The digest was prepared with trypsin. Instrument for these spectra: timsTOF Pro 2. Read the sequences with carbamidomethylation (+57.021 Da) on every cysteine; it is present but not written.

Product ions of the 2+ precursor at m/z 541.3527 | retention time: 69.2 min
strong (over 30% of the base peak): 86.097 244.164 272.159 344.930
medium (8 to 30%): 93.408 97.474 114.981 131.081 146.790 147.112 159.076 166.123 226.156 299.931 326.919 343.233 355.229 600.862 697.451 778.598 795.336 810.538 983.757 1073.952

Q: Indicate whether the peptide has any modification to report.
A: None to report.

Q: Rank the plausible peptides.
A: TGLIQILVPK
P(correct): 99%

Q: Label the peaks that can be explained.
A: 86.10 is L/I immonium, 131.08 is a2, 147.11 is y1, 159.08 is b2, 226.16 is y2-H2O, 244.16 is y2, 272.16 is b3, 343.23 is y3, 355.23 is internal LIQ, 697.45 is y6, 810.54 is y7

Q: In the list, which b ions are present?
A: b2 and b3.

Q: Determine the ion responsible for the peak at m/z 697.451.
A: The signal at m/z 697.451 is annotated y6: the last 6 residues (QILVPK), charge 1+.

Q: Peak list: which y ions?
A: y1, y2, y3, y6 and y7.